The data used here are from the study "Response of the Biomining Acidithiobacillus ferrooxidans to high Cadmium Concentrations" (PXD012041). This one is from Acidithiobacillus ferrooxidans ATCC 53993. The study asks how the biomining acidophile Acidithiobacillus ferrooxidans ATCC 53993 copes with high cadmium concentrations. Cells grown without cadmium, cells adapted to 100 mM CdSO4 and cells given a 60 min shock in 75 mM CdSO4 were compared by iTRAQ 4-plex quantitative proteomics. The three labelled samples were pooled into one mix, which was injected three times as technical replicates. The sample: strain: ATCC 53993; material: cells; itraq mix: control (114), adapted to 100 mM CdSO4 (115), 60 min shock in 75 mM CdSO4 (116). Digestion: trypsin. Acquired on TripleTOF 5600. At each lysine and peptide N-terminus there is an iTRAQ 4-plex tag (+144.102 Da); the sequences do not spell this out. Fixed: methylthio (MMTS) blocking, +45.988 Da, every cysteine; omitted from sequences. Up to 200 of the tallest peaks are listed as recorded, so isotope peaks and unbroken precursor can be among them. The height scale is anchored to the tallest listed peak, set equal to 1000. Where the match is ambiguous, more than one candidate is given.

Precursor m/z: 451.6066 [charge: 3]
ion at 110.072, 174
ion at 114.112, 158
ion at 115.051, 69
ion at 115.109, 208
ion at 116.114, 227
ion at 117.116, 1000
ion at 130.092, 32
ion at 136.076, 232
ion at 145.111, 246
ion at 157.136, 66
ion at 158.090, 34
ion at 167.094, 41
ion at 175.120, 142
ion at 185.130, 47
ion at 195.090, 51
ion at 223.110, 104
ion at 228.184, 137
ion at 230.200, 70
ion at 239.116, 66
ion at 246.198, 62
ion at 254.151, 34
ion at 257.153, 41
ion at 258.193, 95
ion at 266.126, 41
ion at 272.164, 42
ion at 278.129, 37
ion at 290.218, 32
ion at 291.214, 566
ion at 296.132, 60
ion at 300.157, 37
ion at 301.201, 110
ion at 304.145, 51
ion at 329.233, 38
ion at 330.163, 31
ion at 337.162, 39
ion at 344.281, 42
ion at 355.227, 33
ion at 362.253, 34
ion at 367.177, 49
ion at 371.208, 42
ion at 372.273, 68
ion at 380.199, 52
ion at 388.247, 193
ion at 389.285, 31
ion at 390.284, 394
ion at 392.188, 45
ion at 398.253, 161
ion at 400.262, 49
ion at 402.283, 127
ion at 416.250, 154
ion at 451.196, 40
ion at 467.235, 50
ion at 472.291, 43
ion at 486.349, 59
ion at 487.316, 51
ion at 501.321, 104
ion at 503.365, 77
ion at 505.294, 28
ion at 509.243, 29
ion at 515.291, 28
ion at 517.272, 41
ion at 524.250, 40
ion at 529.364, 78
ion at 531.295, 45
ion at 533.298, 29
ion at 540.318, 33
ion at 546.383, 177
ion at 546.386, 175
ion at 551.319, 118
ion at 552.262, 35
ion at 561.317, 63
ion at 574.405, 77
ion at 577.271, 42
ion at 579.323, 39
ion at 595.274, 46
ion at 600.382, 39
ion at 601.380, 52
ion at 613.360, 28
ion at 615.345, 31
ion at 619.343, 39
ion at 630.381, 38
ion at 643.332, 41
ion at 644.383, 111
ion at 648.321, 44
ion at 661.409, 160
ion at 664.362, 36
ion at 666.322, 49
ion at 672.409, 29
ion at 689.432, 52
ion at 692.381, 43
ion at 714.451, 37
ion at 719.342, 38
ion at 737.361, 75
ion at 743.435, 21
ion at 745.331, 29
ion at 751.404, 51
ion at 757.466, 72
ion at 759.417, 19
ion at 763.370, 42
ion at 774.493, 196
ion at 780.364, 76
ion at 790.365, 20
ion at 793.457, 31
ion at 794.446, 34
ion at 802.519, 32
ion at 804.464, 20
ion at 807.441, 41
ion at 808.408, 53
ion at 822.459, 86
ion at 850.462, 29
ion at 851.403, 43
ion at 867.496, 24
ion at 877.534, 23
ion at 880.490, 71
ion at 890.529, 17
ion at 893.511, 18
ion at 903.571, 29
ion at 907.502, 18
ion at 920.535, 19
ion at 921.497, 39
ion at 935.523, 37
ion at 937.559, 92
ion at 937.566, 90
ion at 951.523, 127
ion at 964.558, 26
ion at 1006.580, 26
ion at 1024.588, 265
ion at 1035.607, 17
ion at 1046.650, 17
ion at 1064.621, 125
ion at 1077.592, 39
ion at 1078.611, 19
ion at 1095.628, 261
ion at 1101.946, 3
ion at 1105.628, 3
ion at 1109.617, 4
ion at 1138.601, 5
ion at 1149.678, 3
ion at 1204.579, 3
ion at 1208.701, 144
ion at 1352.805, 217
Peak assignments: y1+ +R = 175.120, y3+ +KV = 546.383, y4+ +D = 661.409, y5+ +L = 774.493, y6+ +Y = 937.559, y7+ +S = 1024.588, y8+ +A = 1095.628, b1+ +L = 258.193, b2+ +A = 329.233, b4+ +SY = 579.323, b6+ +LD = 807.441, b7++ +K = 540.318, y1-NH3+ = 158.090, y3-NH3+ = 529.364, y4-NH3+ = 644.383, y5-NH3+ = 757.466, y6-NH3+ = 920.535, y7-H2O+ = 1006.580, y8-NH3+ = 1078.611, b3-H2O+ = 398.253, b4-H2O+ = 561.317, a1+ = 230.200, precursor+ = 1352.805, int. LDKV = 600.382, immonium Y = 136.076, reporter = 114.112, reporter = 115.109, reporter = 116.114, reporter = 117.116
Leading candidate: LASYLDKVR [0.99]
Explained intensity: 39% | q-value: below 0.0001 | Precursor neutral mass: 1351.798 Da | Residues whose order the peaks leave open: none